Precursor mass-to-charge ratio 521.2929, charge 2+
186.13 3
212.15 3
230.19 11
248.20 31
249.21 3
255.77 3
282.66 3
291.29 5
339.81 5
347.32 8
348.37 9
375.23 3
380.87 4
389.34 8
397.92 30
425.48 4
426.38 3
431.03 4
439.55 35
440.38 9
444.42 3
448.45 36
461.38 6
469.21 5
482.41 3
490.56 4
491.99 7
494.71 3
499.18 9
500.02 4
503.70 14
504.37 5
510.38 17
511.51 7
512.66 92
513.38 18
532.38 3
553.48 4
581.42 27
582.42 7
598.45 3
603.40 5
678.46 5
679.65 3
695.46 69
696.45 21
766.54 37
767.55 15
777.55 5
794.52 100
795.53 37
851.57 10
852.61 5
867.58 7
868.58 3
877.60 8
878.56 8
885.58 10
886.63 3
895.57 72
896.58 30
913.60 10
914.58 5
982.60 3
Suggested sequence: RGPQAANVTK
Confidence: 99%
Other possibilities: none
Calculated mass: 1040.5727 Da | Precursor error: -1.4 ppm | Bonds covered: 7 of 9 | Protein: Cold shock protein CspB (cspB, P32081) | Position in protein: 56-65 | Termini: one end was not made by the enzyme
Peak labels: a2 186.13; y2-H2O 230.19; y2 248.20; y3 347.32; b7++ 348.37; b8++ 397.92; y4-NH3 444.42; b9++ 448.45; y4 461.38; a5 482.41; b5 510.38; b5 isotope 511.51; precursor-H2O++ 512.66; y5 532.38; b6 581.42; b6 isotope 582.42; y6 603.40; b7-NH3 678.46; b7 695.46; b7 isotope 696.45; b8-NH3 777.55; b8 794.52; b8 isotope 795.53; b9-H2O 877.60; b9-NH3 878.56; y9 885.58; y9 isotope 886.63; b9 895.57; b9 isotope 896.58

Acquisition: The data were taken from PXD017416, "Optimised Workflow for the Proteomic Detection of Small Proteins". The analysed material came from Bacillus subtilis subsp. subtilis str. 168. The sample: strain: 168 trp+; material: cells (intracellular proteins); extract: Lys-C digest; method: LTQ Orbitrap Elite, CID. Fragmentation used: CID. Fragments were measured at unit resolution, so match them within 0.5 m/z.